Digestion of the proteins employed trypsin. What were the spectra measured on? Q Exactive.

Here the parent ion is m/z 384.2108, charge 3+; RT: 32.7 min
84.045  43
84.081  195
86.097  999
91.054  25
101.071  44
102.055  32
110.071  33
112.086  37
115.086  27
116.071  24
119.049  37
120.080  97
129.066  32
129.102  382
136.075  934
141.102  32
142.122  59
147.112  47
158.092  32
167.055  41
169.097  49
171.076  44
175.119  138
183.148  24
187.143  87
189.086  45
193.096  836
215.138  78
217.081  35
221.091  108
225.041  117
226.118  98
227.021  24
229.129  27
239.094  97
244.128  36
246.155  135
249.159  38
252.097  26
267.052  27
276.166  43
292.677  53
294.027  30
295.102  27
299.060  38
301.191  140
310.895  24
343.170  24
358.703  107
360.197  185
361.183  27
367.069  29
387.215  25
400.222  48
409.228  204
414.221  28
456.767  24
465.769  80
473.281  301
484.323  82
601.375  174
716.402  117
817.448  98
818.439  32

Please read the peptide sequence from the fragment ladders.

The precursor appears at m/z 384.2108 with charge 3+; its neutral mass is 1149.611 Da.

Take water plus a proton (19.018) as the start and read the y series from the C-terminus:
y1 175.119: +156.101 = R
y2 246.155: +71.036 = A
y3 360.197: +114.042 = N
y4 473.281: +113.084 = L/I
y5 601.375: +128.094 = K
y6 716.402: +115.027 = D
y7 817.448: +101.046 = T
From the end of the y ladder to the whole peptide (MH+): 333.17 = a gap of unknown composition

Together the steps give {333.17}TDKLNAR, with each open stretch written as its mass. L is written for L/I.

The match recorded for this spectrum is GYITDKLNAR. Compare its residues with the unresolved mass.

GYI accounts for the 333.17 gap (calc. 333.169).
Its calculated mass is 1149.614 Da, and the precursor gives 1149.611.

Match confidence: 0.99
Interpreted peaks: imm(L/I) at 86.097, imm(Y) at 136.075, a2 at 193.096, y4 at 473.281, y7++ at 409.228, imm(K-NH3) at 84.081, y3 at 360.197, y5 at 601.375, y5++ at 301.191, y1 at 175.119, y2 at 246.155, y6 at 716.402, b2 at 221.091, y6++ at 358.703, y7 at 817.448, internal-IT-CO at 187.143, y8++ at 465.769, internal-IT at 215.138, y5-NH3++ at 292.677, y7-H2O++ at 400.222, internal-TD-CO at 189.086, imm(R-NH3) at 112.086, internal-DK at 244.128, internal-TD at 217.081, y1-NH3 at 158.092, y2-NH3 at 229.129, b7-H2O++ at 387.215, y8-H2O++ at 456.767, y3-NH3 at 343.170